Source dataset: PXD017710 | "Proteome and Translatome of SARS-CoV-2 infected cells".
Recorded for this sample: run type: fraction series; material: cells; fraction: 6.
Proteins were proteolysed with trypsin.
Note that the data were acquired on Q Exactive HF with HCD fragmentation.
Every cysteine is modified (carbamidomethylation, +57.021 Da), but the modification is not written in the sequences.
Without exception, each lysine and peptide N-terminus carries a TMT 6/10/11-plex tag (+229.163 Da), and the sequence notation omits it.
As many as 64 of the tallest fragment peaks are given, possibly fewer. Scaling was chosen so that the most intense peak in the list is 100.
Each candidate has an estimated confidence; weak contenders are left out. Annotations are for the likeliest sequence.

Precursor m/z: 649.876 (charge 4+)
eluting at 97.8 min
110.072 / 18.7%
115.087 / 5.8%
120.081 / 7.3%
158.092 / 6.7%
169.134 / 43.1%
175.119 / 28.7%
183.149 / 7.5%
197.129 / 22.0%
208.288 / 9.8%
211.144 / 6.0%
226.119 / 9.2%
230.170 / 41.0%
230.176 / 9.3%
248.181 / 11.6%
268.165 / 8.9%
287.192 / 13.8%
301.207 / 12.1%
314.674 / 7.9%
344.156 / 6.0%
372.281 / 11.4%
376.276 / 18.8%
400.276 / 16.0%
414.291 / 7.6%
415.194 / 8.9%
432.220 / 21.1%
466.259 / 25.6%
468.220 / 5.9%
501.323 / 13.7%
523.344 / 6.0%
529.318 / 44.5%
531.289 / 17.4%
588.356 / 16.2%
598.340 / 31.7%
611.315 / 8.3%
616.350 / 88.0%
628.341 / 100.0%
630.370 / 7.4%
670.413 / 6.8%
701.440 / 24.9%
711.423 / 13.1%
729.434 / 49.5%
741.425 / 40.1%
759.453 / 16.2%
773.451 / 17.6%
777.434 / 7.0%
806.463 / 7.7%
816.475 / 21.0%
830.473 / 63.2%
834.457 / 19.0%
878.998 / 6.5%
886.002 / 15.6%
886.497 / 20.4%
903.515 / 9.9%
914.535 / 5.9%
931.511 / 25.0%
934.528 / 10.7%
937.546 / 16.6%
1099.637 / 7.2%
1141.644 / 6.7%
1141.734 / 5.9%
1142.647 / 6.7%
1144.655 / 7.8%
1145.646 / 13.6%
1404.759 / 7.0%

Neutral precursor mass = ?
Taking the proton mass 1.00728 off the m/z and then multiplying by 4 gives 2595.475 Da.

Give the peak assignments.
y1 +R	175.119
y4 +AGE	432.220
y5 +V	531.289
y6 +P	628.341
y6(2+)	314.674
y7 +L	741.425
y9 +PV	937.546
y13	1404.759
y16(2+) +PLR	886.002
y17(2+) +P	934.528
b1 +G	287.192
b2 +L	400.276
b3 +E	529.318
b4 +S	616.350
b5 +L	729.434
b12(2+)	773.451
b13(2+) +N	830.473
b14(2+) +P	878.998
y1-NH3	158.092
y3-NH3	344.156
y4-NH3	415.194
y6-NH3	611.315
b4-H2O	598.340
b5-H2O	711.423
b9-NH3(2+)	588.356
a2	372.281
a3	501.323
a5	701.440
int. PV-CO	169.134
int. LP-CO	183.149
int. PV	197.129
int. LP	211.144
int. PQ	226.119
int. PVA	268.165
int. PQQN	468.220
tag ion	230.170
y16(2+)+i	886.497

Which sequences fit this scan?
{"GLESLPPLRPQQNPVLPVAGER": "99%"}

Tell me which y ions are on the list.
y1, y4, y5, y6, y7, y9, y13, y16 and y17.